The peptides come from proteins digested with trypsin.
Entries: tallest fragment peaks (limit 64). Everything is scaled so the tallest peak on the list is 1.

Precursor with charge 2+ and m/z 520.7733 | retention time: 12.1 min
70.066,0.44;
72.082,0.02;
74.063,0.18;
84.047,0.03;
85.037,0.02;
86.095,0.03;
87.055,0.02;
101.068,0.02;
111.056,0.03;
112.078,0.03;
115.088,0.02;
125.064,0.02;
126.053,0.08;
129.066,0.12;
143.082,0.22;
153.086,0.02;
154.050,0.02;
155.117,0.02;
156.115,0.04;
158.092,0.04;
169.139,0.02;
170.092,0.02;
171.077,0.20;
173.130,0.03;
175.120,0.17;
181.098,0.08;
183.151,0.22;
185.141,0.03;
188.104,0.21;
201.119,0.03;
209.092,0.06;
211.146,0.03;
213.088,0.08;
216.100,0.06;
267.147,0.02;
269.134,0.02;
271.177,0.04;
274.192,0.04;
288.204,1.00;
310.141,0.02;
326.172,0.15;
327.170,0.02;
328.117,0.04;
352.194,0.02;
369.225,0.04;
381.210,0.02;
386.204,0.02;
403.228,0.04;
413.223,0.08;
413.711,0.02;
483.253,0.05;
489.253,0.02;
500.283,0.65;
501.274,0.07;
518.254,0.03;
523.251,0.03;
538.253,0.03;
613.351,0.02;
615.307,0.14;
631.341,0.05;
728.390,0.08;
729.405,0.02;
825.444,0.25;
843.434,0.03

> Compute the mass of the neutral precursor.
1039.532 Da [(m/z − 1.00728) × 2].

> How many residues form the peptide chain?
9 amino acid residues.

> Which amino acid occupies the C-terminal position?
R (arginine).

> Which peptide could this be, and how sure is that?
  NTPLDPDLR: 0.99

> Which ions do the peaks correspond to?
70.07 = P immonium | 86.10 = L/I immonium | 87.06 = a1 | 158.09 = y1-NH3 | 175.12 = y1 | 183.15 = int PL-CO | 188.10 = a2 | 211.15 = int PL | 213.09 = int DP | 216.10 = b2 | 271.18 = y2-NH3 | 288.20 = y2 | 326.17 = int PLD | 327.17 = int PLD isotope | 328.12 = int DPD | 386.20 = y3-NH3 | 403.23 = y3 | 413.22 = y7^2 | 483.25 = y4-NH3 | 500.28 = y4 | 523.25 = b5-H2O | 538.25 = int PLDPD | 615.31 = y5 | 728.39 = y6 | 729.41 = y6 isotope | 825.44 = y7

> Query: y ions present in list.
y1, y2, y3, y4, y5, y6 and y7.

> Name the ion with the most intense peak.
m/z 288.204 corresponds to y2, i.e. the last 2 residues (LR), charge 1+.

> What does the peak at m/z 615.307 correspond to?
m/z: 615.307 | Ion: y5 | Description: the last 5 residues (DPDLR), charge 1+